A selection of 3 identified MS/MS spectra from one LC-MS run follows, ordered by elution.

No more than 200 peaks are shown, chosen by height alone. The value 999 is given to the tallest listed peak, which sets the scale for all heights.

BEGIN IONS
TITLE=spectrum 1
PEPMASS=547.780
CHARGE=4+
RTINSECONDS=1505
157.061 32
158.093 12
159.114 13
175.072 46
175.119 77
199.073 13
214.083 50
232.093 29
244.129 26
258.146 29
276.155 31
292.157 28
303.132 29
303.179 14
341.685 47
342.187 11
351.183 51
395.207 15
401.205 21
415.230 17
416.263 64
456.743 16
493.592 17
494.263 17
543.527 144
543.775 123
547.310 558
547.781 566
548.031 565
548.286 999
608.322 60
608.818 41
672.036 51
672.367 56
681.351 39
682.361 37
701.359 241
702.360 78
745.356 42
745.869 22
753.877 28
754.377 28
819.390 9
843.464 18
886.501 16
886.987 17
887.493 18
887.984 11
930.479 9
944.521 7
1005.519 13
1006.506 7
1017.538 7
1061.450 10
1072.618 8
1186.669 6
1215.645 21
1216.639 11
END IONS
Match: [Acetyl]-SSGAGSRRPREPPEHELQR 0.90
PTMs: acetylation on the N-terminus
From protein: Retinitis pigmentosa 9 protein homolog (rp9, P97762)
Species: Mus musculus
Fragment matches: 548.286 (prec⁴⁺ M+2); 547.781 (prec⁴⁺); 548.031 (prec⁴⁺ M+1); 543.527 (prec-NH3⁴⁺); 543.775 (prec-NH3⁴⁺ M+1); 175.119 (y1); 416.263 (y3); 341.685 (y5²⁺); 745.356 (b14-NH3²⁺); 754.377 (b14²⁺ M+1); 753.877 (b14²⁺); 401.205 (b8²⁺); 494.263 (y8-H2O²⁺); 395.207 (b11³⁺); 303.179 (y2); 199.073 (b2-H2O); 1005.519 (y8); 158.093 (y1-NH3); 342.187 (y5²⁺ M+1)

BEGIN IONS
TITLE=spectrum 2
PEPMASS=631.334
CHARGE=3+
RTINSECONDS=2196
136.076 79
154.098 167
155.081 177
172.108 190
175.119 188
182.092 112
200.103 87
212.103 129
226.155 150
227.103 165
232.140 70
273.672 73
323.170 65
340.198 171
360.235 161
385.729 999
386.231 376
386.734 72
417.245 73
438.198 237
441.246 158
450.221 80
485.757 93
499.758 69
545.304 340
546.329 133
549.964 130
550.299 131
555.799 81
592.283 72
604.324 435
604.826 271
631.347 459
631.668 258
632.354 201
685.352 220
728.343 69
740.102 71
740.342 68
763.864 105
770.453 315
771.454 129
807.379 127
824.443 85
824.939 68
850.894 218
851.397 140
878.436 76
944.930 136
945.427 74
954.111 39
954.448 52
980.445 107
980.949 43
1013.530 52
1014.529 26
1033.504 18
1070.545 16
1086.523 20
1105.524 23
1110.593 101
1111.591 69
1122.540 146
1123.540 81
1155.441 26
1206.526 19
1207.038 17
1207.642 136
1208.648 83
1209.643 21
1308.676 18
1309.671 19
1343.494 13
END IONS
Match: [Acetyl]-TTPNKTPPGADPKQLER 0.99
PTMs: acetylation on the N-terminus
From protein: Anaphase-promoting complex subunit 10 (Anapc10, Q8K2H6)
Species: Mus musculus
Fragment matches: 385.729 (y6²⁺); 604.324 (y11²⁺); 386.231 (y6²⁺ M+1); 545.304 (y4); 770.453 (y6); 604.826 (y11²⁺ M+1); 438.198 (b4-H2O); 685.352 (b6); 175.119 (y1); 155.081 (int PG); 340.198 (int PNK); 227.103 (b2-H2O); 441.246 (int TPNK); 226.155 (int PK); 1122.540 (b11); 1207.642 (y11); 550.299 (y15³⁺ M+1); 549.964 (y15³⁺); 212.103 (int PN); 771.454 (y6 M+1); 1110.593 (y10); 824.443 (y15²⁺); 1208.648 (y11 M+1); 1123.540 (b11 M+1); 555.799 (y10²⁺); 417.245 (y3); 386.734 (y6²⁺ M+2); 1111.591 (y10 M+1); 824.939 (y15²⁺ M+1); 323.170 (int PPGA); 1013.530 (y9); 1014.529 (y9 M+1); 1105.524 (b11-NH3); 1209.643 (y11 M+2)

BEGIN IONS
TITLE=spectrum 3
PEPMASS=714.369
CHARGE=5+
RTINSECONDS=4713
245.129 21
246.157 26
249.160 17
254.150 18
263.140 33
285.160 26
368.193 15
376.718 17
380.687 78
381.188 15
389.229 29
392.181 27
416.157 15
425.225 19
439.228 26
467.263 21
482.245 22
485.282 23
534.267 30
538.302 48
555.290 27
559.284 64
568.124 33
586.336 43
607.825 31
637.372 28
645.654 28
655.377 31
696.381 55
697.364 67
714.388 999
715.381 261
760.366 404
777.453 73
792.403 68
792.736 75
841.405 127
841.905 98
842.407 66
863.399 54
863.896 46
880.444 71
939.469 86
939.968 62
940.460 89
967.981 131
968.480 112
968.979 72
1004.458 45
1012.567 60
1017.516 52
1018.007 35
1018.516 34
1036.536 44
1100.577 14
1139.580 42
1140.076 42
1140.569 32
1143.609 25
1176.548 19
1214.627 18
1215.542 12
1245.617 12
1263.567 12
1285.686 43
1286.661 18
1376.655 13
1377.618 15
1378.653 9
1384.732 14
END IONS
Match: AAAAATVVPPMVGGPPFVGPVGFGPADRGHLDSPEAR 0.90
PTMs: none
From protein: RNA-binding protein 42 (Rbm42, Q91V81)
Species: Mus musculus
Fragment matches: 967.981 (y19²⁺); 841.405 (y16²⁺); 968.480 (y19²⁺ M+1); 841.905 (y16²⁺ M+1); 939.469 (y18²⁺); 792.736 (y23³⁺ M+1); 968.979 (y19²⁺ M+2); 792.403 (y23³⁺); 842.407 (y16²⁺ M+2); 559.284 (y5); 939.968 (y18²⁺ M+1); 1017.516 (y20²⁺); 538.302 (b7-H2O); 1285.686 (b28-NH3²⁺); 1139.580 (y22²⁺); 1140.076 (y22²⁺ M+1); 1140.569 (y22²⁺ M+2); 655.377 (b8); 637.372 (b8-H2O); 645.654 (y19³⁺); 555.290 (int PVGFGP); 285.160 (b4); 246.157 (y2); 439.228 (b6-H2O); 482.245 (y9-H2O²⁺); 425.225 (int VPPM); 254.150 (int VGP)
Probably co-isolated: YVELFLNSTAGASGGAYEHR (3+), giving 263.140 (b2); 392.181 (b3); 1004.458 (y10); 1176.548 (y12); 1263.567 (y13); 1377.618 (y14)

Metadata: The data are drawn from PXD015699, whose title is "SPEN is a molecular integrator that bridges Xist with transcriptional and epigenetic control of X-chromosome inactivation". Source organism: Mus musculus. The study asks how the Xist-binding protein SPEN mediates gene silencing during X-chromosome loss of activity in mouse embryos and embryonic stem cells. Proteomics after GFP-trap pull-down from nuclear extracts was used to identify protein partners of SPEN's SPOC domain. Sample details: material: nuclear extract; extract: GFP-trap immunoprecipitate. Cleavage enzyme: trypsin. Fragmentation: HCD; instrument: Q Exactive HF-X.